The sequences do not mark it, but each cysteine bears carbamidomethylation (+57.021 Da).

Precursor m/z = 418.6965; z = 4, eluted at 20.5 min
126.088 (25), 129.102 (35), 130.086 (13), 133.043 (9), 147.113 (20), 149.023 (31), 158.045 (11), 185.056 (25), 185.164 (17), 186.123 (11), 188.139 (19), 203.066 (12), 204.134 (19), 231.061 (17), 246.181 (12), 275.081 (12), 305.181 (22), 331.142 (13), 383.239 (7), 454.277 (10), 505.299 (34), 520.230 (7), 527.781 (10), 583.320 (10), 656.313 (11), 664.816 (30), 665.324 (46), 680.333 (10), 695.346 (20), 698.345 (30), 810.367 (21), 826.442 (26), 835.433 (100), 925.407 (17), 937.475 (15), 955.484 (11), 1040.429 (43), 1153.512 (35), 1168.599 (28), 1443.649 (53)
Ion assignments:
- y1, 147.113
- y2, 246.181
- y3, 383.239
- y4, 454.277
- y5, 583.320
- y6, 698.345
- y7, 826.442
- y8, 955.484
- y9^2, 527.781
- y10, 1168.599
- y11^2, 664.816
- y12, 1443.649
- y13^3, 520.230
- y1-H2O, 129.102
- y1-NH3, 130.086
- y6-H2O, 680.333
- y8-H2O, 937.475
- C(cam) immonium, 133.043
- y11^2 isotope, 665.324
Leading candidate: IN[Deamidated]DCNVEKDEAHVK (confidence 0.95)
PTMs: deamidation on N2; Elemental formula: C68H110N20O27S; Theoretical neutral mass: 1670.7570 Da; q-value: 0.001; Source protein: Merozoite surface protein 1 (MSP1, Q8I0U8); Protein's organism: Plasmodium falciparum; Neutral mass: 1670.757 Da; Residues whose order the peaks leave open: none

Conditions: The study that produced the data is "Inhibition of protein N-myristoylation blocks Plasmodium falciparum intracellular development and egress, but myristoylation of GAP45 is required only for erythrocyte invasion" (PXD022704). The sample derives from Plasmodium falciparum 3D7. Sample details: strain: 3D7; material: schizont-stage parasites (saponin-lysed infected erythrocytes); treatment: vehicle (DMSO); time: 11 hours labelling, 34 to 45 hours post-invasion; medium: RPMI 1640 with Albumax II; extract: YnMyr-labelled proteins, neutravidin enriched. The protease used was trypsin. Measured on Q Exactive.